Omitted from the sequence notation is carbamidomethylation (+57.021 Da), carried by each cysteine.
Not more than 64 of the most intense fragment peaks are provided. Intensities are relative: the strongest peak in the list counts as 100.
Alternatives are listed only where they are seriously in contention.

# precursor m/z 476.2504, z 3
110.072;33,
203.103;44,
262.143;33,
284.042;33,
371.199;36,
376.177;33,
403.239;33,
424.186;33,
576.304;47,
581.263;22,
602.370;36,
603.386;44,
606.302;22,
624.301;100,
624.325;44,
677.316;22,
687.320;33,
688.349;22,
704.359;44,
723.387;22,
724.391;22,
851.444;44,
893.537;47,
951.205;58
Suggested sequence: ASHASLGVQVTNDK
Confidence: 90%
Molecular formula: C59H99N19O22; Precursor error: +5.7 ppm; Matched intensity: 45%; Precursor neutral mass: 1425.729 Da
Fragment matches:
immonium H: 110.072
y2: 262.143
y3: 376.177
y5: 576.304
b7-H2O: 606.302
b7: 624.301
y6-NH3: 687.320
y6: 704.359
b8: 723.387
b9: 851.444

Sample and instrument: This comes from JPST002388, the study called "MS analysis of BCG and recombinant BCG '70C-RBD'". Experimental condition: organism: Mycobacterium bovis BCG; medium: Sauton medium; extract: SDS-PAGE gel band, in-gel trypsin digest. Proteins were subjected to digestion with trypsin. The measurements were made on TripleTOF 5600.